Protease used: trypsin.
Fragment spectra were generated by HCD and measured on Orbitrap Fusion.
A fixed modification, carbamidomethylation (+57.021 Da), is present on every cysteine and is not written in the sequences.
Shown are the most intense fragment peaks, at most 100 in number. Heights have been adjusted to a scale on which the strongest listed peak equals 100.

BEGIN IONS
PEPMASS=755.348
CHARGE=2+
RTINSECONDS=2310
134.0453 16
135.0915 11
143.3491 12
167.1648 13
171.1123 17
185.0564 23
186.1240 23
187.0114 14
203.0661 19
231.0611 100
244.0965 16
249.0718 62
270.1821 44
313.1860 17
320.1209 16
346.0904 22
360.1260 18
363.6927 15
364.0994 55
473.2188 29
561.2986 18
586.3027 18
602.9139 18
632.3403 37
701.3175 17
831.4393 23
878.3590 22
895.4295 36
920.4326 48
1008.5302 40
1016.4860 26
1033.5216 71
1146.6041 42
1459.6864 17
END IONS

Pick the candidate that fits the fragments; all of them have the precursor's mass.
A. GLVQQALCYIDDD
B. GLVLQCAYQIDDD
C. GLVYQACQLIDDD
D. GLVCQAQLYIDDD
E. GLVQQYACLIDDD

C
The b and y ions that match come to 7 for A, 7 for B, 11 for C, 7 for D and 8 for E.

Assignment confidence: very high, 99%
Fragment matches:
134.05	y1
171.11	b2
231.06	y2-H2O
249.07	y2
270.18	b3
346.09	y3-H2O
364.10	y3
473.22	internal-ACQL
561.30	b5
632.34	b6
878.36	y7
920.43	b8
1016.49	b9-NH3
1033.52	b9
1146.60	b10